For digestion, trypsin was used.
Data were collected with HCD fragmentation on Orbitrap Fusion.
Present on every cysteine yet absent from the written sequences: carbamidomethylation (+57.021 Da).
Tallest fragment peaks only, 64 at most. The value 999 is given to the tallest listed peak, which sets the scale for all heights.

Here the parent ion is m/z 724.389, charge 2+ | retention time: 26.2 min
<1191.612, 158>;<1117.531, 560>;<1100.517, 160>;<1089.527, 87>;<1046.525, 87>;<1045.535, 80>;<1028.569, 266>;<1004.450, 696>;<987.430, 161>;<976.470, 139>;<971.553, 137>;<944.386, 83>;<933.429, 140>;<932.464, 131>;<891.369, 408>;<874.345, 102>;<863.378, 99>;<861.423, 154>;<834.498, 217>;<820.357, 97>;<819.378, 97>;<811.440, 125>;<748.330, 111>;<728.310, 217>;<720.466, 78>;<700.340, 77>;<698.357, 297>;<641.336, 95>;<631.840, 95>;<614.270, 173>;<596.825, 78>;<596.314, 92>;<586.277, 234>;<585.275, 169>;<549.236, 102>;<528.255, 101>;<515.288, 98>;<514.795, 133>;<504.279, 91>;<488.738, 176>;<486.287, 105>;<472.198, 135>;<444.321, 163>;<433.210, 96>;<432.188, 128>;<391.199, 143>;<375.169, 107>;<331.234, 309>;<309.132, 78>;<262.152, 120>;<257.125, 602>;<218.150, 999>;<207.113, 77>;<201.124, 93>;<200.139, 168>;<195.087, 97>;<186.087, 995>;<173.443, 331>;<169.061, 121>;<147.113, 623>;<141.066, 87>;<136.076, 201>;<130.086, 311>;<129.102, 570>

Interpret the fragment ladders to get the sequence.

At charge 2+, a precursor m/z of 724.389 gives a neutral mass of 1446.763 Da.

Starting from water plus a proton (19.018), the y series reads from the C-terminus:
y1 147.113: +128.095 = K
y2 218.150: +71.037 = A
y3 331.234: +113.084 = L/I
y4 444.321: +113.087 = L/I
y6 720.466: +276.145 = perhaps L/I + Y (order unknown)
y7 834.498: +114.032 = N
y8 971.553: +137.055 = H
y9 1028.569: +57.016 = G
From the final y ion to the whole peptide (MH+): 419.20 = an unresolved gap

b ions in order from the N-terminus, measured from a proton (1.007):
b2 186.087: +185.080 = perhaps A + N, or G + Q (order unknown)
b3 257.125: +71.038 = A
b? 614.270: +357.145 = an unresolved gap
b? 728.310: +114.040 = N
b? 891.369: +163.059 = Y
b? 1004.450: +113.081 = L/I
b? 1117.531: +113.081 = L/I
Gap from the last b ion to MH+ - H2O: 312.23 = an unresolved gap

Given the precursor mass, the b ion at 257.125 and the y ion at 1028.569 break bonds that are 163.08 apart: Y

These singly charged ions give only part of the sequence: [gap 185.080]AYGHNYLLLAK. L = Leu or Ile.

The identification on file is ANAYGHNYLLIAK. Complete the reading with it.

185.080 Da is AN, whose residues add up to 185.080.
Whole peptide: calculated 1446.762 Da, measured 1446.763.

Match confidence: 0.99
Matched peaks: [(147.11, "y1"), (218.15, "y2"), (331.23, "y3"), (444.32, "y4"), (720.47, "y6"), (834.50, "y7"), (971.55, "y8"), (486.29, "y8^2"), (1028.57, "y9"), (514.80, "y9^2"), (631.84, "y11^2"), (186.09, "b2"), (257.13, "b3"), (614.27, "b6"), (728.31, "b7"), (891.37, "b8"), (1004.45, "b9"), (1117.53, "b10"), (129.10, "y1-18"), (130.09, "y1-17"), (200.14, "y2-18"), (201.12, "y2-17"), (169.06, "b2-17"), (874.35, "b8-17"), (987.43, "b9-17"), (1100.52, "b10-17"), (586.28, "a6"), (863.38, "a8"), (195.09, "internal GH"), (309.13, "internal GHN"), (391.20, "internal NYL"), (504.28, "internal NYLL"), (528.26, "internal HNYL"), (136.08, "imm(Y)")]